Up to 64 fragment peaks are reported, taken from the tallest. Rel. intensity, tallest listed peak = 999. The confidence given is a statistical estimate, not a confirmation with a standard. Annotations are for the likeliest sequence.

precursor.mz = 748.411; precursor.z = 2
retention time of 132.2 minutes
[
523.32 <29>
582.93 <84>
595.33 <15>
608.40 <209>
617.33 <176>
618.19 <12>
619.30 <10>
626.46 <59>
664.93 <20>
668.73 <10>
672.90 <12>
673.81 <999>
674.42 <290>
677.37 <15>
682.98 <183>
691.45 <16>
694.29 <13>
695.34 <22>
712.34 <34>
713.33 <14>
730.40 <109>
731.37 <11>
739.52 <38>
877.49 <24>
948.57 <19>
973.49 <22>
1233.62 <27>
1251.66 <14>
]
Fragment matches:
b_2	523.32
b_4-NH3	674.42
b_4	691.45
precursor-H2O++	739.52
b_5	877.49
b_6	948.57
y_9	973.49
b_9-H2O	1233.62
b_9	1251.66
Match: (tmtpro)-AFPAWADTSIL (prob. 99%)
Elemental formula: C65[13C]7H107N13[15N]2O19 | Share of listed intensity explained: 19% | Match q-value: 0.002

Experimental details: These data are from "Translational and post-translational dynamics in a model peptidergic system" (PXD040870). Source organism: Rattus norvegicus. Tissue lysed, trypsin digested, TMTpro 16-plex labelled and pooled; high pH reversed-phase fractionation (20 fractions) or TiO2/FeNTA phosphopeptide enrichment; nano-LC Orbitrap Fusion Lumos, SPS-MS3. Protein digestion was performed with trypsin. The instrument in this experiment was Orbitrap Fusion Lumos; ions were fragmented by CID. Expect fragment mass errors of up to 0.5 m/z.